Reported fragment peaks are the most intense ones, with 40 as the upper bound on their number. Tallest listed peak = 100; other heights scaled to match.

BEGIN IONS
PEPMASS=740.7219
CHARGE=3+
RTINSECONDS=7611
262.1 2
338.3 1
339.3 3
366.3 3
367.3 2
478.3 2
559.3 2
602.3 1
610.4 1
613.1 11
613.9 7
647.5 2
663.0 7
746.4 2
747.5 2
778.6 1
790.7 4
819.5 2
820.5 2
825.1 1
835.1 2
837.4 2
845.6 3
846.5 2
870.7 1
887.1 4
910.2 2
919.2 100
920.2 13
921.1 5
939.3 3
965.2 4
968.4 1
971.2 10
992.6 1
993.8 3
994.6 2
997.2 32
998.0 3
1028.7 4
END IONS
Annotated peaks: 919.2 is y16++, 613.1 is y16+++, 997.2 is y18++, 366.3 is b4-H2O, 746.4 is b8-H2O, 845.6 is b9-H2O, 790.7 is b15-H2O++, 971.2 is b18-H2O++, 1028.7 is b19-H2O++, 846.5 is b9-H2O iso1
Sequence: QVGVPALVVFMNKVDM[Oxidation]VDDK
Confidence: 85%
Next best: QVGVPALVVFM[Oxidation]NKVDMVDDK, 5%
Modified residues: oxidation on M16 | Elemental formula: C98H162N24O30S2 | Calculated mass: 2219.1330 Da | Intensity explained: 67%

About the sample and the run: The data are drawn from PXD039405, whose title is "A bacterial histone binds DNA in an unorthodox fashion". The study tests whether the histone-fold protein Bd0055 is an abundant chromatin component in the predatory bacterium Bdellovibrio bacteriovorus. Label-free proteomics was done on whole cell extracts of attack-phase cells and on sucrose-gradient fractions (soluble top fraction versus nucleoid fraction) to measure protein abundance and nucleoid enrichment. This deposit holds whole cell extract runs and top-fraction runs, each in duplicate. Conditions of this sample: organism: Bdellovibrio bacteriovorus; material: cells; extract: sucrose gradient top fraction (soluble cytosolic proteins); method: LTQ Orbitrap Velos, CID, 120 min stepped gradient. The digestion used trypsin. Note that fragmentation was by CID. Expect fragment mass errors of up to 0.5 m/z.